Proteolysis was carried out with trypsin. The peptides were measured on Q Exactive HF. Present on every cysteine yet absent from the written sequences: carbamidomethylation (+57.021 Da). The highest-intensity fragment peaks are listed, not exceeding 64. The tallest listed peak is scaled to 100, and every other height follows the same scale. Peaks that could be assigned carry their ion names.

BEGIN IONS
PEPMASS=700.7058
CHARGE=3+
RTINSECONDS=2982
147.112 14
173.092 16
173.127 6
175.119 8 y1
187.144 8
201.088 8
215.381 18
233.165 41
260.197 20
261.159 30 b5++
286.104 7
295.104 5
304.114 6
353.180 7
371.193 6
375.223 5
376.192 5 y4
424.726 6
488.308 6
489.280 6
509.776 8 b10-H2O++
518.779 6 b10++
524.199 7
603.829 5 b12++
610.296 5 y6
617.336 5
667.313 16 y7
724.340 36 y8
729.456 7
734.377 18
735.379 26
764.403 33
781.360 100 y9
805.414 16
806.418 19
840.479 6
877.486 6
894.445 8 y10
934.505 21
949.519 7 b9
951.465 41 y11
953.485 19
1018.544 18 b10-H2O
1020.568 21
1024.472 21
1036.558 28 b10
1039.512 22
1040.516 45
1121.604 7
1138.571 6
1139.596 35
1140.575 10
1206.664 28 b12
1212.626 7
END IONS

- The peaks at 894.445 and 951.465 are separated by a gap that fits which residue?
  They sit 57.020 apart, and that matches glycine (G) (residue mass 57.021).

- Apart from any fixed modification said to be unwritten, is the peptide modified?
  No modification to report.

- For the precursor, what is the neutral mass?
  Subtract 1.00728 from the m/z and multiply the result by 3: 2099.096 Da.

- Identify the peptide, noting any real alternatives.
  LGPPRPSPFSIGLGGGSFSGGR
Certainty: very high, 99%
Not ruled out: none found
Another precursor seems to contribute: STDYGIFQINSR [z=2] - b3 304.114, y4 489.280, b5 524.199, y5 617.336, y6 764.403, y7 877.486, y8 934.505